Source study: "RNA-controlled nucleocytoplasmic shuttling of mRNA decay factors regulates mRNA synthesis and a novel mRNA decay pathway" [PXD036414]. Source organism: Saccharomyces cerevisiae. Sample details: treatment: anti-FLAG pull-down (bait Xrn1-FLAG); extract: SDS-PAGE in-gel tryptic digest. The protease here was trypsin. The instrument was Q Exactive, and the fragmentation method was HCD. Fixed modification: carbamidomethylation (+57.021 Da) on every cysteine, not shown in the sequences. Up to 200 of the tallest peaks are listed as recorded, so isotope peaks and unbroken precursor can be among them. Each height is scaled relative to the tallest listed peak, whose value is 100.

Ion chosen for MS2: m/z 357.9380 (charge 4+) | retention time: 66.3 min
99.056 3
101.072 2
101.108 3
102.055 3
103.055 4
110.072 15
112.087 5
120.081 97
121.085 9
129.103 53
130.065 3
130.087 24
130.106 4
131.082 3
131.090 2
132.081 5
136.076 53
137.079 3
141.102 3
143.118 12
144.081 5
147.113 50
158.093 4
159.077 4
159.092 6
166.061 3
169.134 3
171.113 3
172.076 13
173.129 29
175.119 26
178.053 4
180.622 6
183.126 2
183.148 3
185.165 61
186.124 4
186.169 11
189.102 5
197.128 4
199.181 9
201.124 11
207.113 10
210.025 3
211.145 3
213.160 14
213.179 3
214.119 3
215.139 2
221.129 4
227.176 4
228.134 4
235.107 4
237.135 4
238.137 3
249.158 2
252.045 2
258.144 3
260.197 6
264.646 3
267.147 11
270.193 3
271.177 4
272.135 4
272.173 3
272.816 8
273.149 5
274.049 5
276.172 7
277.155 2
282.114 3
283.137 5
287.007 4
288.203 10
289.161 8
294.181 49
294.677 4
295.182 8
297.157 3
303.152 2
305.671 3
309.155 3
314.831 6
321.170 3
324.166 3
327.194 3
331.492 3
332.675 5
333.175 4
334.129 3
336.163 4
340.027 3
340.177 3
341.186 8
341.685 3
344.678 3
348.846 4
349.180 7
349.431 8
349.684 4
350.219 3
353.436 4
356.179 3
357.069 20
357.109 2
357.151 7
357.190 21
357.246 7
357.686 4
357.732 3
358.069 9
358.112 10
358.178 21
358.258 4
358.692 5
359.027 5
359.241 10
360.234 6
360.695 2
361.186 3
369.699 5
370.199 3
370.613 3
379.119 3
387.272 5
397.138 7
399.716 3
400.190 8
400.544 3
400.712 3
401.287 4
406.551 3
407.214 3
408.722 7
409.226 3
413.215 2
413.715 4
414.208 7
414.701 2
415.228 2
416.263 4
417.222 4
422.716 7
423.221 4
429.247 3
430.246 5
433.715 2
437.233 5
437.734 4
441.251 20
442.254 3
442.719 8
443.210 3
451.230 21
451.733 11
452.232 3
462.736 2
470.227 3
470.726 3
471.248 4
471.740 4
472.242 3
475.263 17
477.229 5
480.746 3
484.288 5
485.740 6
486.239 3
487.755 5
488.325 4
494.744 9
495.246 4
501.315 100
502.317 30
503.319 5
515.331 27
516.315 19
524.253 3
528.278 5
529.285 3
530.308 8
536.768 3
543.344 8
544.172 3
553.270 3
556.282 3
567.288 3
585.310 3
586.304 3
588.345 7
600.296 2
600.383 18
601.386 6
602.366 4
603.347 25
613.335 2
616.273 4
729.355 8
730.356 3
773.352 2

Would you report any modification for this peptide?
No modifications to list.

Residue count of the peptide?
12 residues.

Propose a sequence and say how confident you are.
KKEHSAYGSFFK (very high)

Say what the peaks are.
* 101.11 = a1
* 102.06 = E immonium
* 110.07 = H immonium
* 120.08 = F immonium
* 121.09 = F immonium 13C
* 129.10 = b2++
* 130.09 = y1-NH3
* 131.09 = y1-NH3 13C
* 136.08 = Y immonium
* 137.08 = Y immonium 13C
* 147.11 = y1
* 221.13 = y3++
* 264.65 = y4++
* 276.17 = y2-H2O
* 277.16 = y2-NH3
* 294.18 = y2
* 295.18 = y2 13C
* 297.16 = b5-NH3++
* 305.67 = b5++
* 332.68 = b6-NH3++
* 333.18 = b6-NH3++ 13C
* 341.19 = b6++
* 341.69 = b6++ 13C
* 353.44 = p-H2O++++
* 413.72 = b7-H2O++
* 414.21 = b7-NH3++
* 422.72 = b7++
* 423.22 = b7++ 13C
* 441.25 = y3
* 442.25 = y3 13C
* 442.72 = b8-NH3++
* 451.23 = b8++
* 451.73 = b8++ 13C
* 452.23 = b8++ 13C2
* 485.74 = b9-H2O++
* 486.24 = b9-H2O++ 13C
* 494.74 = b9++
* 495.25 = b9++ 13C
* 528.28 = y4
* 529.29 = y4 13C
* 567.29 = y5-H2O
* 585.31 = y5

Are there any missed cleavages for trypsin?
Cleavage did not occur after K1 and K2; the total is 2.

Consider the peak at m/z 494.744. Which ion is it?
The signal at m/z 494.744 is annotated b9++: the first 9 residues (KKEHSAYGS), charge 2+.

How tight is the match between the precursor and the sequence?
We calculate m/z 357.9372, so the error is +2.2 ppm.

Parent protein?
ATP-dependent RNA helicase DBP3 (DBP3, P20447), residues 498 to 509.